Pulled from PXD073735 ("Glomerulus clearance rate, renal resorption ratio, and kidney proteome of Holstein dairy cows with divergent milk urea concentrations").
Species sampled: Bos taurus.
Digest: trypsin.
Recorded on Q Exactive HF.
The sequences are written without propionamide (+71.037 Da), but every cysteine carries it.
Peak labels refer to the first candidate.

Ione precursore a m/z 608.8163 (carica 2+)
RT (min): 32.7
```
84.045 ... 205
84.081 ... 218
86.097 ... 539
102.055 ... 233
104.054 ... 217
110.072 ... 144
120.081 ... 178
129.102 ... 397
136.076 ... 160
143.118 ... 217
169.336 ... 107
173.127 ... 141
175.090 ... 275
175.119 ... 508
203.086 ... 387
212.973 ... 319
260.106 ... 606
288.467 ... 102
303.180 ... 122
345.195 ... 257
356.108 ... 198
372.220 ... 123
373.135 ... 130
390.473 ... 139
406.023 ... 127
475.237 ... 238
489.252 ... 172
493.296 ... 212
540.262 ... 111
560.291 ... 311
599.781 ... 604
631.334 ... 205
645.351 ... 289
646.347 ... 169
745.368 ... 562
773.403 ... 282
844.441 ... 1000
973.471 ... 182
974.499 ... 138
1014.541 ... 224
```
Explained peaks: 175.119 y1 | 475.237 y3 | 645.351 y5 | 773.403 y6 | 844.441 y7 | 1014.541 y9 | 203.086 b2 | 260.106 b3 | 175.090 a2 | 84.045 imm(Q-NH3) | 86.097 imm(L/I) | 104.054 imm(M) | 110.072 imm(H) | 136.076 imm(Y)
Interpretation: MAGIAQGIYHR
P(correct): 99%
Modifications: none
Monoisotopic mass: 1215.6183 Da
Precursor error: -0.2 ppm
Intensity explained: 47%
Cleavages seen: 7 of 10
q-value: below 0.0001
Species: Bos taurus
Precursor neutral mass: 1215.618 Da